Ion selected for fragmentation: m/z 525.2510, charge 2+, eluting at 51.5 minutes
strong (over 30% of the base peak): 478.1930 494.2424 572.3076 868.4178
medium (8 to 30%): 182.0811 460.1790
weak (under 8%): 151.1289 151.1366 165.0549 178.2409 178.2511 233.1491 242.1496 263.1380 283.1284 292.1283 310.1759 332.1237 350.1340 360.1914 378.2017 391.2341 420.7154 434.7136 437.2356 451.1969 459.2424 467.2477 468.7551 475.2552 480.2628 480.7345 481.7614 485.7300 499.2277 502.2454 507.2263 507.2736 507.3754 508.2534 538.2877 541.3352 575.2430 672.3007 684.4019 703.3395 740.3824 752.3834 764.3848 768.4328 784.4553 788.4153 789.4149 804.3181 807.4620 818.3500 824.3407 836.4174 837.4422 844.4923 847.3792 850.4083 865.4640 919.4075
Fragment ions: 182.0811: y1, 378.2017: y3, 475.2552: y4, 572.3076: y5, 350.1340: b3, 478.1930: b4, 575.2430: b5, 672.3007: b6, 868.4178: b8, 263.1380: y2-18, 360.1914: y3-18, 332.1237: b3-18, 460.1790: b4-18, 850.4083: b8-18, 292.1283: internal YQ, 391.2341: internal PPPV
Assignment: EGYQPPPVY [99%]
Monoisotopic mass: 1048.4866 Da; Share of listed intensity explained: 59%; Neutral mass: 1048.487 Da

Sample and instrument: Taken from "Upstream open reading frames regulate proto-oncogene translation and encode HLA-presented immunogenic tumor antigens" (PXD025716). The origin of the sample is Homo sapiens. Conditions of this sample: material: CD34-enriched hematopoietic progenitor cells from mobilized blood; clinical group: benign (no hematological malignancy); extract: HLA class I peptides (W6/32 immunoaffinity); method: nano-LC-MS/MS, Orbitrap Fusion Lumos, CID, positive. A protease was not used on the sample before the peptides were measured. Method used for fragmentation: CID.